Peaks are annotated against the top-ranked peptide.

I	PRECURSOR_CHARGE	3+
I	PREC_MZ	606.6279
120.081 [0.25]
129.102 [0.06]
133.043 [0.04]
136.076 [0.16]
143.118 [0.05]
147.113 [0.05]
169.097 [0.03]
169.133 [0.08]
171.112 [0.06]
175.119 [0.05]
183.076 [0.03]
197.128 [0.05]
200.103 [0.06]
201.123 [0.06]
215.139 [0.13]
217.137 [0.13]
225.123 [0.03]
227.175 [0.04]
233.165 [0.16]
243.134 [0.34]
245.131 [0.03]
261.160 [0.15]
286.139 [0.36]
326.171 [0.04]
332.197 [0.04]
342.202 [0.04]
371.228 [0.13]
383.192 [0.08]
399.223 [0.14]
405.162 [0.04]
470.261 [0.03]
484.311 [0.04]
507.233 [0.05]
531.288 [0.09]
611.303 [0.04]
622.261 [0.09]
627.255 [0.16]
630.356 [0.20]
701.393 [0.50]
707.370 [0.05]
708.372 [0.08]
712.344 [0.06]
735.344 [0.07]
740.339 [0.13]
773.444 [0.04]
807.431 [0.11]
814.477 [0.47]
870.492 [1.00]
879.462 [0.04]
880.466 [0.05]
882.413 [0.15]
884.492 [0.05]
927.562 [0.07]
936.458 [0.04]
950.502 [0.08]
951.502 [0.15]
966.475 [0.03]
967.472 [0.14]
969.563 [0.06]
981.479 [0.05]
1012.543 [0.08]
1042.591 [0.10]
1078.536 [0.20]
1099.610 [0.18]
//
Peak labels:
* 175.119 = y(1) +R
* 507.233 = y(4) +C[Carbamidomethyl]TA
* 622.261 = y(5) +D
* 735.344 = y(6) +L
* 882.413 = y(7) +F
* 981.479 = y(8) +V
* 1078.536 = y(9) +P
* 627.255 = b(5)
* 740.339 = b(6) +L
* 936.458 = b(8) +PV
* 712.344 = a(6)
* 120.081 = F immonium
* 133.043 = C(cam) immonium
Proposed peptides:
- HLDM[Oxidation]NLPVFLDC[Carbamidomethyl]TAR (very high, 99%)
PTMs: oxidation on M4 and carbamidomethylation on C12
Precursor mass error: +1.0 ppm
Bond coverage: 8 of 14
Residues whose order the peaks leave open: H1-N5, C12-A14

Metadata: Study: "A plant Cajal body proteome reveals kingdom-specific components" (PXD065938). Source organism: Nicotiana benthamiana. Recorded for this sample: material: leaf nuclear fractions and isolated Cajal bodies; extract: fluorescence-activated sorted nuclei and particles, crosslink reversed; method: label-free, Orbitrap Exploris 480, top20 HCD; pooled peak list. Cleavage enzyme: trypsin. Processing: isotope clusters collapsed and converted to charge 1; other peaks left as measured.